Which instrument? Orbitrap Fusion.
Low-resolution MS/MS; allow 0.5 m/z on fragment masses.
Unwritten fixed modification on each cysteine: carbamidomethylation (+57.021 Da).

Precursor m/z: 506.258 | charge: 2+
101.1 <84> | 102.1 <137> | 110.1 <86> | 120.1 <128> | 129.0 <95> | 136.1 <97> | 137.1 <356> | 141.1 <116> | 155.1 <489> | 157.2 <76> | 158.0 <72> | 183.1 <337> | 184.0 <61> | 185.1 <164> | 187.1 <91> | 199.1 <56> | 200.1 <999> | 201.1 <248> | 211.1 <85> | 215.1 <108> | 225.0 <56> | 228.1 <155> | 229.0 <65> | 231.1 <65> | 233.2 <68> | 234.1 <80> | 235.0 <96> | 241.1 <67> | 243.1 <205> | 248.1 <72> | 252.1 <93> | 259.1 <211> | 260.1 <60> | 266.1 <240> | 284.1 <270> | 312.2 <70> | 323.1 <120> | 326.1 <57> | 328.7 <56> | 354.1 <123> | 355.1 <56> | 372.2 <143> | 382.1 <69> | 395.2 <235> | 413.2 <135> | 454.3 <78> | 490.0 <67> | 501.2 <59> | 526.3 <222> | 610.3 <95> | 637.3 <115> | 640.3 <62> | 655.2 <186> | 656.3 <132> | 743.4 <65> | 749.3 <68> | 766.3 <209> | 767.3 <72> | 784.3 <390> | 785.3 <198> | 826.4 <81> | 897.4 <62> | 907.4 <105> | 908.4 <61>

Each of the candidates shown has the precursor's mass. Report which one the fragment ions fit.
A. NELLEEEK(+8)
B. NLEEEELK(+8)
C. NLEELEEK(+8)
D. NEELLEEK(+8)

Candidate C: NLEELEEK(+8). Matches (b and y ions) = 6 for A, 7 for B, 9 for C and 5 for D.

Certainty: 0.99
Assignments: 137.1 (y1-H2O), 155.1 (y1), 200.1 (a2), 211.1 (b2-NH3), 228.1 (b2), 266.1 (y2-H2O), 284.1 (y2), 395.2 (y3-H2O), 413.2 (y3), 526.3 (y4), 637.3 (y5-H2O), 655.2 (y5), 766.3 (y6-H2O), 784.3 (y6), 785.3 (y6 isotope), 897.4 (y7)